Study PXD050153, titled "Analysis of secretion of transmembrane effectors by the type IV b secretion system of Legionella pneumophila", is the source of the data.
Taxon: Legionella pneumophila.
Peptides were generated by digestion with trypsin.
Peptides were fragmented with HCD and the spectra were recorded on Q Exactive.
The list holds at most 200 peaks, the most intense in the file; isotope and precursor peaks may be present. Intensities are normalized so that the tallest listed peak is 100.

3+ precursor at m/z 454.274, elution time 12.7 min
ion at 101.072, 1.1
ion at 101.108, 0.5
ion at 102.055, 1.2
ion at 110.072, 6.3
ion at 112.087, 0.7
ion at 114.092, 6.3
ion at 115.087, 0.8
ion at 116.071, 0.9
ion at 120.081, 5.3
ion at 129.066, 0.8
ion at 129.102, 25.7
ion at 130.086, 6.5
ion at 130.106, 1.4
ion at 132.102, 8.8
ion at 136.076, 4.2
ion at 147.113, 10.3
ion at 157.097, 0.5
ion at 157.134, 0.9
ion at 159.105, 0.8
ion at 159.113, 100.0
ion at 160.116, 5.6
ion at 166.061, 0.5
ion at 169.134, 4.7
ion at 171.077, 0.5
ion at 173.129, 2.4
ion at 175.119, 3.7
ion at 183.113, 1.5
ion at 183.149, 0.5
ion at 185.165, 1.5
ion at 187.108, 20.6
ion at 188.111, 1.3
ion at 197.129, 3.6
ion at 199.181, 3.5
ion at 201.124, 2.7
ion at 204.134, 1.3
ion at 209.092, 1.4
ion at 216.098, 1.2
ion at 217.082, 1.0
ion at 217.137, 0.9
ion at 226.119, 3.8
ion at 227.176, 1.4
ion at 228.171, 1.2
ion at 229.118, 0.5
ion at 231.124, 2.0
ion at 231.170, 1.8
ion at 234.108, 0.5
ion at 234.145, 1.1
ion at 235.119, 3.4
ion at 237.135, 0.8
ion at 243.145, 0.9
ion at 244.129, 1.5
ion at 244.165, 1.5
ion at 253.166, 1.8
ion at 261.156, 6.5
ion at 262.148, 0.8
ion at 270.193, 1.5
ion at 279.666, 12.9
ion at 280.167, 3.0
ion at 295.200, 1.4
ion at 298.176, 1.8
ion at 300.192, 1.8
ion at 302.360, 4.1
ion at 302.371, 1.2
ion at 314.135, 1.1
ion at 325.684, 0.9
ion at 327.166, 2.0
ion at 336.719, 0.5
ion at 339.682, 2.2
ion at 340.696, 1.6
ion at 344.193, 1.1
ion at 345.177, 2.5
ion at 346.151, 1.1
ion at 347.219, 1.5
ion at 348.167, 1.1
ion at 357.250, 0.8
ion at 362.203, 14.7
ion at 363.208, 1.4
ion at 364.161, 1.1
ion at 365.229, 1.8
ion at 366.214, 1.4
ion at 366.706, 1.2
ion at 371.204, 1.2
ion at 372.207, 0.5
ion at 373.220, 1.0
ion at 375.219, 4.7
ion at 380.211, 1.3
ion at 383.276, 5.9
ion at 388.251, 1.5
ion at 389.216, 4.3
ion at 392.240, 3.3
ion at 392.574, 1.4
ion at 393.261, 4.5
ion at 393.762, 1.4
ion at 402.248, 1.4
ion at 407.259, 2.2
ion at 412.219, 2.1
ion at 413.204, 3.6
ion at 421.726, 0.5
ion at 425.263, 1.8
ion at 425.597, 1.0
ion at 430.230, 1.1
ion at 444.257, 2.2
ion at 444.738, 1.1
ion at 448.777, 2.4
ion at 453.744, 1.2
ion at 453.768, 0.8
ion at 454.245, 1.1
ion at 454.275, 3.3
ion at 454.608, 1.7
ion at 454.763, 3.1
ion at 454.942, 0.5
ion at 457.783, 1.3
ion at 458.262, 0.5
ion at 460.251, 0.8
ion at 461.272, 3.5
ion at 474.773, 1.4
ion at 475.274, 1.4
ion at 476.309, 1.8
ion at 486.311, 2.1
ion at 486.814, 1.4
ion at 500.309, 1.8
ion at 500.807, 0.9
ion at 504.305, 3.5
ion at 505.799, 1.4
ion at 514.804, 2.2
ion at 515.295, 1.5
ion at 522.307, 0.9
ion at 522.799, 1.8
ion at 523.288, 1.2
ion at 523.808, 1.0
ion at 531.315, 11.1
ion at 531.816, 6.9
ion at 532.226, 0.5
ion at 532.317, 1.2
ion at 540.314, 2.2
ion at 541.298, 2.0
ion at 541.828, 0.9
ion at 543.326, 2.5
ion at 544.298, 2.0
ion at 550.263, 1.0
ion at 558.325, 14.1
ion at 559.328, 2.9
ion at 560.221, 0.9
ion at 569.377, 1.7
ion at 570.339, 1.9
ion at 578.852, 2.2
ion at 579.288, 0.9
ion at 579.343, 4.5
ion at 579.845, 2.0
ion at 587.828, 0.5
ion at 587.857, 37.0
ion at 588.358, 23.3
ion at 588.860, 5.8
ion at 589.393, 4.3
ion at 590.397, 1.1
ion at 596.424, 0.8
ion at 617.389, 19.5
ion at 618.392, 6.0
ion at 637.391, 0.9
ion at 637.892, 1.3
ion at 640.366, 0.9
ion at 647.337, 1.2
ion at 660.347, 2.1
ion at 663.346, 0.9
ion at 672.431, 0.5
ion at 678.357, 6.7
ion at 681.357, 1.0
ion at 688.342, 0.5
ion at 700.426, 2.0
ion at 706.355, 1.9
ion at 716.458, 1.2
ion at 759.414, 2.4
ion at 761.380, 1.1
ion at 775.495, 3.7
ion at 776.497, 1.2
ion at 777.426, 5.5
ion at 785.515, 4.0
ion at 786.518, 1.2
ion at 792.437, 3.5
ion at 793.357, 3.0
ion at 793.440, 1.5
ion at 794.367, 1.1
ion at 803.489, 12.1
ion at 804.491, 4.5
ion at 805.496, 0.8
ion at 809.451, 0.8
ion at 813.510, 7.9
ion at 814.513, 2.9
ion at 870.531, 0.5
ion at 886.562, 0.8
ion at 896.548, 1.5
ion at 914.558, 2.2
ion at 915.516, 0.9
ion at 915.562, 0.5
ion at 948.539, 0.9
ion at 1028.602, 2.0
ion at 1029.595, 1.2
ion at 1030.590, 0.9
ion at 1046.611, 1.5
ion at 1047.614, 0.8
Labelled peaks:
| m/z | ion |
|---|---|
| 101.108 | immonium K |
| 110.072 | immonium H |
| 112.087 | immonium R-NH3 |
| 129.102 | y1-H2O |
| 130.086 | y1-NH3 |
| 130.106 | y1-H2O isotope |
| 147.113 | y1 |
| 159.113 | a2 |
| 160.116 | a2 isotope |
| 169.134 | internal PV-CO |
| 173.129 | internal VT-CO |
| 183.113 | internal VT-H2O |
| 187.108 | b2 |
| 188.111 | b2 isotope |
| 197.129 | internal PV |
| 199.181 | internal II-CO |
| 201.124 | internal VT |
| 216.098 | internal TN |
| 227.176 | internal II |
| 235.119 | internal PH |
| 243.145 | y2-H2O |
| 244.129 | y2-NH3 |
| 261.156 | y2 |
| 270.193 | internal IR |
| 279.666 | y5 2+ |
| 280.167 | internal PVT-H2O |
| 298.176 | internal PVT |
| 300.192 | b3 |
| 339.682 | y6-NH3 2+ |
| 344.193 | y3-H2O |
| 345.177 | y3-NH3 |
| 362.203 | y3 |
| 363.208 | y3 isotope |
| 383.276 | internal IIR |
| 392.240 | y10 3+ |
| 392.574 | y10 3+ isotope |
| 402.248 | b7 2+ |
| 412.219 | internal PVTN |
| 425.263 | y11 3+ |
| 425.597 | y11 3+ isotope |
| 454.275 | prec 3+ |
| 454.608 | prec 3+ isotope |
| 454.942 | prec 3+ 2nd isotope |
| 461.272 | y4 |
| 474.773 | y8 2+ |
| 475.274 | y8 2+ isotope |
| 500.309 | b9 2+ |
| 500.807 | b9 2+ isotope |
| 504.305 | internal IRPH |
| 522.307 | y9-H2O 2+ |
| 522.799 | y9-NH3 2+ |
| 531.315 | y9 2+ |
| 531.816 | y9 2+ isotope |
| 532.317 | y9 2+ 2nd isotope |
| 540.314 | y5-H2O |
| 541.298 | y5-NH3 |
| 541.828 | b10-H2O 2+ |
| 558.325 | y5 |
| 559.328 | y5 isotope |
| 569.377 | b5 |
| 578.852 | y10-H2O 2+ |
| 579.343 | y10-NH3 2+ |
| 579.845 | y10-NH3 2+ isotope |
| 587.857 | y10 2+ |
| 588.358 | y10 2+ isotope |
| 588.860 | y10 2+ 2nd isotope |
| 637.391 | y11 2+ |
| 637.892 | y11 2+ isotope |
| 678.357 | y6-NH3 |
| 775.495 | a7 |
| 776.497 | a7 isotope |
| 792.437 | y7 |
| 793.440 | y7 isotope |
| 803.489 | b7 |
| 804.491 | b7 isotope |
| 805.496 | b7 2nd isotope |
| 948.539 | y8 |
Top hit: SVIIRPHPVTNK (99%)
Modified residues: none
Formula: C61H105N19O16
Calculated monoisotopic mass: 1359.7987 Da
Bond coverage: 10 of 11
Neutral mass: 1359.800 Da
Specificity: one end was not made by the enzyme